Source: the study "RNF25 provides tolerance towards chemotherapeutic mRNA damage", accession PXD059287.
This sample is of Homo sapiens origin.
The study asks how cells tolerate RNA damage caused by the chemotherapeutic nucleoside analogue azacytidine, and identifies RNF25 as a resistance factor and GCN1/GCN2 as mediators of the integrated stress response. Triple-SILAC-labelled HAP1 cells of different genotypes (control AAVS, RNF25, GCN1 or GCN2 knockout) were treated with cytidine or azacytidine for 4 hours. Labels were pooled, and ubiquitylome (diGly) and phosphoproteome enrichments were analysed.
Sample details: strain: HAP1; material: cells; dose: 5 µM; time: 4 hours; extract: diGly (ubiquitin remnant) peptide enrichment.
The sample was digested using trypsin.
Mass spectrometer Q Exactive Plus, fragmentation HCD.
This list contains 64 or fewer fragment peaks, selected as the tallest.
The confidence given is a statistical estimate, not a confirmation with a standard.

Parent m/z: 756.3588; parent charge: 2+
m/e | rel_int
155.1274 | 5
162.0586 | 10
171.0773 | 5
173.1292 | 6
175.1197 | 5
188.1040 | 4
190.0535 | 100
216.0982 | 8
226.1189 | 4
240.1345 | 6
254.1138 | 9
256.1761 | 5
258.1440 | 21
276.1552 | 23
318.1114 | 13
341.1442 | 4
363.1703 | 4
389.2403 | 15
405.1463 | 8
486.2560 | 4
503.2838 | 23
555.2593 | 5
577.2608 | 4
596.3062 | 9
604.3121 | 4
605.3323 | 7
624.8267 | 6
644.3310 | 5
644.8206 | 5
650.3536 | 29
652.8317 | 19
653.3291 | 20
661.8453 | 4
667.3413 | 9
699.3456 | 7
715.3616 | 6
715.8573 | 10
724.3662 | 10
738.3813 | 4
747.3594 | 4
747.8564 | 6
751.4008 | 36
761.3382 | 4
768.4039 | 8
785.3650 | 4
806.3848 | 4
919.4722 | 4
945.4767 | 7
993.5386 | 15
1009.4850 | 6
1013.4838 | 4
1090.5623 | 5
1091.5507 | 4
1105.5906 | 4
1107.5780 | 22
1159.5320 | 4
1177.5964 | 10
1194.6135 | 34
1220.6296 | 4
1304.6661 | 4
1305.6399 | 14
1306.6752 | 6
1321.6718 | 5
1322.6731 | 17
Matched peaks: 276.1552 (y2+ +EK), 389.2403 (y3+ +L), 503.2838 (y4+ +N), 650.3536 (y5+ +F), 751.4008 (y6+ +T), 993.5386 (y7+ +K(gg)), 1107.5780 (y8+ +N), 1194.6135 (y9+ +S), 1322.6731 (y10+ +Q), 661.8453 (y10++), 190.0535 (b1+ +(ac)-M(ox)), 318.1114 (b2+ +Q), 405.1463 (b3+ +S), 258.1440 (y2-H2O+), 486.2560 (y4-NH3+), 1090.5623 (y8-NH3+), 1177.5964 (y9-NH3+), 1304.6661 (y10-H2O+), 1305.6399 (y10-NH3+), 652.8317 (y10-H2O++), 653.3291 (y10-NH3++), 254.1138 (b2-CH4SO+), 341.1442 (b3-CH4SO+), 162.0586 (a1+), 724.3662 (precursor-CH4SO++), 747.3594 (precursor-H2O++), 747.8564 (precursor-NH3++), 188.1040 (int QS-CO), 216.0982 (int QS), 363.1703 (int TFN)
Rank 1: (ac)-M(ox)QSNK(gg)TFNLEK (0.99)
Calculated mass: 1510.7086 Da
Bonds covered: 9 of 10
Source protein: Non-POU domain-containing octamer-binding protein (NONO, Q15233)
Position in protein: 1-11
Protein's organism: Homo sapiens
Neutral mass: 1510.703 Da